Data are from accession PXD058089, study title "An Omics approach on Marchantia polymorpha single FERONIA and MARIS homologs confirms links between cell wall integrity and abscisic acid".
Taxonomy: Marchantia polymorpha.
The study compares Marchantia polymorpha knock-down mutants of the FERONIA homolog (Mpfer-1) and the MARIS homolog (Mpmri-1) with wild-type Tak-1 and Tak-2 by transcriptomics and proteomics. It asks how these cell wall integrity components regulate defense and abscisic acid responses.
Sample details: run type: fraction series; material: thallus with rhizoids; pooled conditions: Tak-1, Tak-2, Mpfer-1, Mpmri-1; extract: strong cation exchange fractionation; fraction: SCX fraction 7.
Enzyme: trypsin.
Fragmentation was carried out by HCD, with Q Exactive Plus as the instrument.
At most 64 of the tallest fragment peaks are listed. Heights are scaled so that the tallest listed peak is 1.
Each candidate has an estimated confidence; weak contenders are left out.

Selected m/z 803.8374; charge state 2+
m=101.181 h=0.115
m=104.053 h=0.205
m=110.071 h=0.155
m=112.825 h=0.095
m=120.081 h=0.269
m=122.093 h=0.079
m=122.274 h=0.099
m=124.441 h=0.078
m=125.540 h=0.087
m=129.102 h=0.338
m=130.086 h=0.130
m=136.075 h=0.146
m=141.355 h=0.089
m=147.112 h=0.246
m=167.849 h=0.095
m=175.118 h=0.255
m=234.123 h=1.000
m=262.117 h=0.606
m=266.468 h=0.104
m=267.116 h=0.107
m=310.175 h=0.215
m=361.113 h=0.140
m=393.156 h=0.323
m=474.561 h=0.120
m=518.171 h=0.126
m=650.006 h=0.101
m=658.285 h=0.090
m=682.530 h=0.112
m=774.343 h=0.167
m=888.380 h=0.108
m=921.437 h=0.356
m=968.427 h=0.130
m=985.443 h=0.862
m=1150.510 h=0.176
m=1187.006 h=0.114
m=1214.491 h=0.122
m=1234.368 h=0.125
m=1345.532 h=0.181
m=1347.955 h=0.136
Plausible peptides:
1. NFMNDPNGPM(ox)YYK (confidence 99%)
Modifications: oxidation on M10; Formula: C71H99N17O22S2; Error: +0.7 ppm; Share of listed intensity explained: 72%; Backbone bonds with an ion: 7 of 12; Protein: Uncharacterized protein (AXG93_4343s1510, A0A176VVR0); Taxon: Marchantia polymorpha; Measured neutral mass: 1605.660 Da; Residues the ladder does not order: N1-F2, N4-D5, G8-Y11
Annotated peaks:
104.053,immonium M
120.081,immonium F
129.102,y1-H2O
130.086,y1-NH3
136.075,immonium Y
147.112,y1
234.123,a2
262.117,b2
310.175,y2
361.113,int MND
393.156,b3
774.343,y6
888.380,y7
921.437,y8-CH4SO
968.427,y8-NH3
985.443,y8
1150.510,y10-CH4SO
1214.491,y10
1345.532,y11